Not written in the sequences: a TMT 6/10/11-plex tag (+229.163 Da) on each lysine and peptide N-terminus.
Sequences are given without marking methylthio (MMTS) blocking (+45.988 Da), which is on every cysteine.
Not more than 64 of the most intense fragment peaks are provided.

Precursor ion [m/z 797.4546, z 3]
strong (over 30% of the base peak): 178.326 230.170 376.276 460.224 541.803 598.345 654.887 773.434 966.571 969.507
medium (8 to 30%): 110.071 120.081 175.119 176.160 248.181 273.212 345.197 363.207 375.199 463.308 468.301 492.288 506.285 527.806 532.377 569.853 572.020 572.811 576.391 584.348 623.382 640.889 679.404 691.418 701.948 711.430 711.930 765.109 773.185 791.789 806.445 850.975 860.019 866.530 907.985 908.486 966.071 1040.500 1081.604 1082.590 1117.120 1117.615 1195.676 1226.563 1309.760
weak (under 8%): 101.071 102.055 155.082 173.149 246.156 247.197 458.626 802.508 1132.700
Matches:
* DN(+0.98)GKHALIIYDDLSK (0.98)
PTMs: deamidation on N2; Elemental formula: C99[13C]12H179N22[15N]3O32; Calculated monoisotopic mass: 2389.3462 Da; Error: -1.8 ppm; Backbone bonds with an ion: 12 of 14; Observed mass: 2389.342 Da; Order not fixed by the main ion series: G3-H5
Fragment annotation:
y1	376.276
y2	463.308
y3	576.391
y4	691.418
y5	806.445
y6	969.507
y13^2+	966.071
b1	345.197
b2	460.224
b5^2+	506.285
b6	1082.590
b6^2+	541.803
b7	1195.676
b7^2+	598.345
b8^2+	654.887
b9^2+	711.430
b12^2+	907.985
int. GKHA	623.382
immonium H	110.071
tag ion	230.170
b9^2+ 13C	711.930

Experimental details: Organism(s): Mus musculus. The sample: strain: C57BL/6J; material: quadriceps muscle; extract: TiO2 phosphopeptide enrichment (acetyl-lysine flow-through); sex: male; mixed groups: young, aged, aged + Corylin, pooled reference. Digestion was done with trypsin. Acquired on Orbitrap Fusion Lumos.